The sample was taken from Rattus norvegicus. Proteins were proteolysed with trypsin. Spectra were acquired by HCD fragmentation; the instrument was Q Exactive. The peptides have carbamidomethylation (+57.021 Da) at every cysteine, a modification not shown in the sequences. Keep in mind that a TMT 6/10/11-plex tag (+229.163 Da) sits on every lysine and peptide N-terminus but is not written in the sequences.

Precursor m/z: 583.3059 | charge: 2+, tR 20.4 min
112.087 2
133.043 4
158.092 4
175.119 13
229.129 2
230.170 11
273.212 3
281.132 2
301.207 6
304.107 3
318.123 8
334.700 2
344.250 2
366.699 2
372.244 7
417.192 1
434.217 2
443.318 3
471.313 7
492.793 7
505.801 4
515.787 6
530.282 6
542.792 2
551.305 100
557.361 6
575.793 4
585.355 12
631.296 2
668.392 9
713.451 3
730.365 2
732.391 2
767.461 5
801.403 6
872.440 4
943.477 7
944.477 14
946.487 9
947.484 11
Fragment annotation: imm. R-NH3 112.087, imm. C(cam) 133.043, y1-NH3 158.092, y1 175.119, intact tag 230.170, a1 273.212, b1 301.207, y2-NH3 318.123, a2 344.250, b2 372.244, y3-NH3 417.192, y3 434.217, a3 443.318, b3 471.313, precursor-CH4SO 2+ 551.305, a4 557.361, b4 585.355, y5-CH4SO 631.296, b5-CH4SO 668.392, y6-CH4SO 730.365, b5 732.391, b6-CH4SO 767.461, y7-CH4SO 801.403
Peptide call: AAVNM[+15.9949]VCR, probability 0.99
Modified residues: oxidation on M5
Elemental formula: C44[13C]4H85N14[15N]O14S2
Precursor error: +2.2 ppm
Share of listed intensity explained: 71%
Observed mass: 1164.597 Da
Order taken from the database: V6-C7